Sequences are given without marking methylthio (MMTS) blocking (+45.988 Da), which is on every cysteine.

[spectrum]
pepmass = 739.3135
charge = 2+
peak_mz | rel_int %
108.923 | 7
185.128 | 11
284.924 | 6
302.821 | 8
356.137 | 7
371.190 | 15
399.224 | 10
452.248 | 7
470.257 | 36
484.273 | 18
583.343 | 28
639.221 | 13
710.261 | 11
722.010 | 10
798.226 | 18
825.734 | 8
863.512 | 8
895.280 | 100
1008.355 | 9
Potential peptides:
1. AIVDALPPPCESAC, probability 90%
Modifications: only the fixed ones
Calculated monoisotopic mass: 1476.6121 Da
Intensity explained: 66%
Cleavages seen: 5 of 13
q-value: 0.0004
Taxon: Homo sapiens
Cleavage: one end was not made by the enzyme
Peak assignments: b2 = 185.13, b4 = 399.22, b5-H2O = 452.25, b5 = 470.26, b6 = 583.34, y7 = 798.23, y8 = 895.28, y9 = 1008.36

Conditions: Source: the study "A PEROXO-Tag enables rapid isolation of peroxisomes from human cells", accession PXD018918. The material is from Homo sapiens. Experimental condition: strain: HEK293T; material: whole-cell lysate; extract: none (whole-cell digest); pool: Control-PEROXO and HA-PEROXO cells combined, high pH fractionated. Proteins were digested with trypsin. Acquisition instrument: Q Exactive HF-X.